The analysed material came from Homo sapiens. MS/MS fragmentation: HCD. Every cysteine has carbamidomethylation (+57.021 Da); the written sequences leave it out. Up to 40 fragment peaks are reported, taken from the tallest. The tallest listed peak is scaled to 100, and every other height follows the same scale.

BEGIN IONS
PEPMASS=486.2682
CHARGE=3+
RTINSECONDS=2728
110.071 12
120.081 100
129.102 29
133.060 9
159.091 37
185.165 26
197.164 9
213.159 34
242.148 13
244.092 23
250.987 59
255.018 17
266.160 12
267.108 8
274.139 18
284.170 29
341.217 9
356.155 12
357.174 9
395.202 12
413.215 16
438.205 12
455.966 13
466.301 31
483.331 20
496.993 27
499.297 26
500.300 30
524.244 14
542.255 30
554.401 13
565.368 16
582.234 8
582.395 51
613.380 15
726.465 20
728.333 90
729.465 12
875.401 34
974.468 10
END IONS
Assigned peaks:
mz,ion
284.170,y2 +HK
413.215,y3 +E
542.255,y4 +E
728.333,y5 +W
875.401,y6 +F
438.205,y6(2+)
974.468,y7 +V
483.331,b4
582.395,b5 +V
729.465,b6 +F
129.102,y1-H2O
266.160,y2-H2O
395.202,y3-H2O
524.244,y4-H2O
356.155,y5-NH3(2+)
466.301,b4-NH3
565.368,b5-NH3
554.401,a5
242.148,internal-LQ
267.108,internal-EH
341.217,internal-LQV
110.071,H immonium
120.081,F immonium
159.091,W immonium
Proposed peptides:
1. KILQVFWEEHK, probability 99%
Modifications: none
Molecular formula: C70H105N17O17
Explained intensity: 64%
Bonds covered: 6 of 10
Protein match: Protein chibby homolog 2 (CBY2, Q8NA61)
Residues: 194-204
Species: Homo sapiens